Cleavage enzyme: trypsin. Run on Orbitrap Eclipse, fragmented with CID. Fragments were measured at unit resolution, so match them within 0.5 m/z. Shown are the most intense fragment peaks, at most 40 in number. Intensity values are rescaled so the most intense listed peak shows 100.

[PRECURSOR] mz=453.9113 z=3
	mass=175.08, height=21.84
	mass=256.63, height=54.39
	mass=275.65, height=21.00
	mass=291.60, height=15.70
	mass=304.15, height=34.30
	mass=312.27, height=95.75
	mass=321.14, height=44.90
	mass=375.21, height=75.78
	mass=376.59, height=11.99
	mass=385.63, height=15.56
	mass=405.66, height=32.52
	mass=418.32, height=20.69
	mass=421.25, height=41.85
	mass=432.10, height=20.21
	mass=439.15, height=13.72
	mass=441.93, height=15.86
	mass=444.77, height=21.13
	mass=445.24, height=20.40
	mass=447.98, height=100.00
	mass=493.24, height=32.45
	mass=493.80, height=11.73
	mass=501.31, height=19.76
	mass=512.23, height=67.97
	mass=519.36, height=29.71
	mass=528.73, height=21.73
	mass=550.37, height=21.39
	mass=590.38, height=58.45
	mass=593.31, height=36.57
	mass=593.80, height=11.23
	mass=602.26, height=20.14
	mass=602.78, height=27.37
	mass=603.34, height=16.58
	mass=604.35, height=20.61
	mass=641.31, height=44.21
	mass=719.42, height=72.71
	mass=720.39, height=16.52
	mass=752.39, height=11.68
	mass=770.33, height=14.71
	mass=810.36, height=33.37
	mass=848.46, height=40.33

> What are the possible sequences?
#1 [TMTpro]-LTAEEHAER 0.99

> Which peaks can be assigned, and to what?
175.08  y1
256.63  y4²⁺
304.15  y2
321.14  y5²⁺
375.21  y3
385.63  y6²⁺
418.32  b1
421.25  y7²⁺
447.98  parent-H2O³⁺
493.24  b6²⁺
501.31  b2-H2O
512.23  y4
519.36  b2
528.73  b7²⁺
590.38  b3
593.31  b8²⁺
641.31  y5
719.42  b4
720.39  b4 13C
770.33  y6
848.46  b5

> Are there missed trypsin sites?
No missed sites.